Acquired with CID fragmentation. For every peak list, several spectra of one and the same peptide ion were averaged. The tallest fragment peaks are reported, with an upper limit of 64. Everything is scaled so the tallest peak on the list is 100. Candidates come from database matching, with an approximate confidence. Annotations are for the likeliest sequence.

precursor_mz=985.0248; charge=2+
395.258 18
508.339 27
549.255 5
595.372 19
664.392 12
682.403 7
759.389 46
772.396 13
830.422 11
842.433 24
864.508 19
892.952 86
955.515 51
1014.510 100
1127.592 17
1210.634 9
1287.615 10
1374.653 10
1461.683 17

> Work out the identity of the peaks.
{"y5": 549.255, "y7 +PL": 759.389, "y8 +A": 830.422, "y10 +PS": 1014.510, "y11 +L": 1127.592, "y12 +C(+57.02)": 1287.615, "y13 +S": 1374.653, "y14 +S": 1461.683, "y17++ +PLL": 892.952, "b4": 395.258, "b5 +L": 508.339, "b6 +S": 595.372, "b7 +S": 682.403, "b8 +C(+57.02)": 842.433, "b9 +L": 955.515, "b12 +PSA": 1210.634, "b7-H2O": 664.392}

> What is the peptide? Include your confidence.
ALPLLSSC(+57.02)LPSAPLSTADR [0.99]

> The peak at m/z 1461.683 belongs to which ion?
The peak at m/z 1461.683 belongs to y14, i.e. the last 14 residues (SSCLPSAPLSTADR), charge 1+.

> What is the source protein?
Ribonuclease III domain-containing protein RNC1, chloroplastic (RNC1, A6YSL1), residues 100 to 118.

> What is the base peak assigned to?
The peak at m/z 1014.510 is the ion y10, which here means the last 10 residues (PSAPLSTADR), charge 1+.

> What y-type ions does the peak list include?
y5, y7, y8, y10, y11, y12, y13, y14 and y17.